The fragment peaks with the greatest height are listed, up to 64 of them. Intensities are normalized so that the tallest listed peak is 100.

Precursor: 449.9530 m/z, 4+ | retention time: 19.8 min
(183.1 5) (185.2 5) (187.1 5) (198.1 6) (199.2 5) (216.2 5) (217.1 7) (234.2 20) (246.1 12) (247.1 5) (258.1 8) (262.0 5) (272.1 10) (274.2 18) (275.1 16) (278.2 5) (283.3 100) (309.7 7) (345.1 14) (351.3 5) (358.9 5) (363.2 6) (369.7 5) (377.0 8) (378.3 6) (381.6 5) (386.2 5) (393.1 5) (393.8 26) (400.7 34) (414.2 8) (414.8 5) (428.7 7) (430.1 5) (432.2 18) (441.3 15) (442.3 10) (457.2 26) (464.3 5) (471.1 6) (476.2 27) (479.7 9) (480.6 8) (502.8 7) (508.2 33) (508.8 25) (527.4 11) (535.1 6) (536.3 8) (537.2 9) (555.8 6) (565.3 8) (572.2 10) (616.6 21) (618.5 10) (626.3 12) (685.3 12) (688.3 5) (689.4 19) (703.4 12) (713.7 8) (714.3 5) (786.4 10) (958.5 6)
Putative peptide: NC(+57.02)PGHC(+57.02)LMFDHRPR
Estimated confidence: 99%
Mods: carbamidomethylation on C2 and carbamidomethylation on C6; Chemical formula: C74H113N27O20S3; Mass error: +0.6 ppm; Intensity explained: 37%; Bond coverage: 6 of 13; Protein: Threonine--tRNA ligase 1, cytoplasmic (Tars1, Q9D0R2); Residues: 411-424; Order not shown by the fragments: N1-C2, G4-C6, M8-D10, H11-R12, P13-R14
Annotated peaks:
(183.1 5)(none) (185.2 5)(none) (187.1 5)(none) (198.1 6)(none) (199.2 5)(none) (216.2 5)(none) (217.1 7)(none) (234.2 20)(none) (246.1 12)(none) (247.1 5)(none) (258.1 8)(b2-NH3) (262.0 5)(none) (272.1 10)(y2) (274.2 18)(none) (275.1 16)(none) (278.2 5)(none) (283.3 100)(y4(2+)) (309.7 7)(none) (345.1 14)(none) (351.3 5)(none) (358.9 5)(none) (363.2 6)(none) (369.7 5)(none) (377.0 8)(none) (378.3 6)(none) (381.6 5)(none) (386.2 5)(none) (393.1 5)(none) (393.8 26)(none) (400.7 34)(none) (414.2 8)(none) (414.8 5)(none) (428.7 7)(none) (430.1 5)(none) (432.2 18)(none) (441.3 15)(none) (442.3 10)(none) (457.2 26)(y10(3+) or b11(3+)) (464.3 5)(none) (471.1 6)(none) (476.2 27)(y11(3+)) (479.7 9)(y7(2+)) (480.6 8)(none) (502.8 7)(none) (508.2 33)(y12(3+)) (508.8 25)(none) (527.4 11)(y8-H2O(2+)) (535.1 6)(none) (536.3 8)(y8(2+)) (537.2 9)(none) (555.8 6)(none) (565.3 8)(y4) (572.2 10)(none) (616.6 21)(y9(2+) or b10(2+)) (618.5 10)(none) (626.3 12)(none) (685.3 12)(b11(2+) or y10(2+)) (688.3 5)(none) (689.4 19)(none) (703.4 12)(none) (713.7 8)(none) (714.3 5)(none) (786.4 10)(none) (958.5 6)(y7)

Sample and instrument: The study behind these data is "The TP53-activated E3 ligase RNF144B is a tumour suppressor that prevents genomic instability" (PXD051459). organism=Mus musculus. Sample conditions: material: oncogene-expressing (E1A, HRas G12V) mouse embryonic fibroblasts; genotype: control shRNA (Renilla); medium: DMEM with 10% FBS. Digestion protease: trypsin. The peptide ions were fragmented by HCD; the mass spectrometer was Orbitrap Eclipse. Fragment m/z values are accurate only to about 0.5.